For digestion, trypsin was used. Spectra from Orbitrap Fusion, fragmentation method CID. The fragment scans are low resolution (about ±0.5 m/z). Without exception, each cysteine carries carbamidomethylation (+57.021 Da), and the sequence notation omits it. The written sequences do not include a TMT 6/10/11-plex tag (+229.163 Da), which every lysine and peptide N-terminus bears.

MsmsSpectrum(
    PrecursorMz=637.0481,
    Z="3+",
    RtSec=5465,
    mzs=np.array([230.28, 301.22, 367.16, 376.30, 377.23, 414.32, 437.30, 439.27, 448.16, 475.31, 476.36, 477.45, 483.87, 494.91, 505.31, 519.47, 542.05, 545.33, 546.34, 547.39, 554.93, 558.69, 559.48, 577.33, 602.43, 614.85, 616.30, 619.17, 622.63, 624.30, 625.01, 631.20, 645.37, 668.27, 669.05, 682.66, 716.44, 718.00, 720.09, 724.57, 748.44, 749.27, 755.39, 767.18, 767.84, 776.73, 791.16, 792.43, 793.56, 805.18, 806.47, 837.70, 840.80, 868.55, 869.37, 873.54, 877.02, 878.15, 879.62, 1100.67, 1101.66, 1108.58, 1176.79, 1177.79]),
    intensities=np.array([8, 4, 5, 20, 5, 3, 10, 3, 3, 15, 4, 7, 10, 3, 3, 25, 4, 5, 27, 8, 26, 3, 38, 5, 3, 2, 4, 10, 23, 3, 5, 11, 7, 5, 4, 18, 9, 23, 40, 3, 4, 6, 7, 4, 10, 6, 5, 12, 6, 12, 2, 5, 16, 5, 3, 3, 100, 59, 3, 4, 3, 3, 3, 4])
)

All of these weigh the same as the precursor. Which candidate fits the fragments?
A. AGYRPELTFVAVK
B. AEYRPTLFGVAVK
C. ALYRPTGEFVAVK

Candidate C, ALYRPTGEFVAVK.

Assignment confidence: 0.99
Annotation: {"b8++": 559.48, "y3": 546.34, "b11++": 718.00, "y1": 376.30, "b10++": 682.66, "y2": 475.31, "y12++": 805.18, "y5": 792.43, "parent-H2O+++": 631.20, "b12++": 767.84, "b4-NH3": 716.44, "y3 isotope": 547.39, "y4": 645.37, "y5 isotope": 793.56, "y1 isotope": 377.23, "b3": 577.33, "y11++": 748.44, "y2 isotope": 476.36, "b1": 301.22, "y9": 1176.79, "b2": 414.32, "b7++": 494.91}